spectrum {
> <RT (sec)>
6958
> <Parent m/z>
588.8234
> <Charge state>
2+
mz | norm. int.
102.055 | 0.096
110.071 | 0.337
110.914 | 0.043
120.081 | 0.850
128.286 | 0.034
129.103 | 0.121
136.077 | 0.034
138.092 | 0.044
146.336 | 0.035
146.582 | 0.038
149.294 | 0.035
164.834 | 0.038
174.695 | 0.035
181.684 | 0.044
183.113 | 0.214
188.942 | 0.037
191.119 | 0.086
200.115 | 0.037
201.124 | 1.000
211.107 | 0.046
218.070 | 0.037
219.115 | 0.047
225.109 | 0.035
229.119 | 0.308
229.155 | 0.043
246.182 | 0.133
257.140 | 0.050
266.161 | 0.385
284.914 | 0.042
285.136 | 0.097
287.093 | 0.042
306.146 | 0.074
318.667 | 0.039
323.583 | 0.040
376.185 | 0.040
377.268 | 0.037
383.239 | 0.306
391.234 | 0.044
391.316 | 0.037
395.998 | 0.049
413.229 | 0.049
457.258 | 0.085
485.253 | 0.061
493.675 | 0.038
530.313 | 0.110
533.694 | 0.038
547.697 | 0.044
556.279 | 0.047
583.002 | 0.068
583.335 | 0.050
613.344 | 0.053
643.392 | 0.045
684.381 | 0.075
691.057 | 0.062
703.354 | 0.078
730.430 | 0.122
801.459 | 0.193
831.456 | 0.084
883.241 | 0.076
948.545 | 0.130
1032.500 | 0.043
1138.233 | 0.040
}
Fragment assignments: 246.182 = y2 +KV, 383.239 = y3 +H, 530.313 = y4 +F, 643.392 = y5 +L, 730.430 = y6 +S, 801.459 = y7 +A, 948.545 = y8 +F, 229.119 = b2 +EV, 376.185 = b3 +F, 229.155 = y2-NH3, 211.107 = b2-H2O, 102.055 = a1, 201.124 = a2, 191.119 = int. FA-CO, 219.115 = int. FA, 257.140 = int. FH-CO, 266.161 = int. HK, 285.136 = int. FH, 306.146 = int. FAS, 413.229 = int. FHK, 485.253 = int. SLFH, 110.071 = immonium H, 120.081 = immonium F
Candidates:
1. EVFASLFHKV, probability 99%
Molecular formula: C57H85N13O14 | Monoisotopic mass: 1175.6339 Da | Error: -1.4 ppm | Intensity explained: 69% | Bonds covered: 7 of 9 | Taxon: Homo sapiens | Residues the ladder does not order: E1-V2, K9-V10

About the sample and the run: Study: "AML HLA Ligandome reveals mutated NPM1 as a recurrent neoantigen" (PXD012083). Taxon: Homo sapiens. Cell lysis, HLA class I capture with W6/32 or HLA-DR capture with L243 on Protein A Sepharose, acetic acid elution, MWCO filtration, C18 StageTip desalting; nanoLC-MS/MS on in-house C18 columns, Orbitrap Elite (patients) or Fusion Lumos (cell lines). Sample conditions: material: peripheral blood mononuclear cells; clinical group: acute myeloid leukemia; extract: HLA-bound peptides (immunoprecipitation). Peptides analyzed as is, no protease digest. Fragmentation mode: HCD.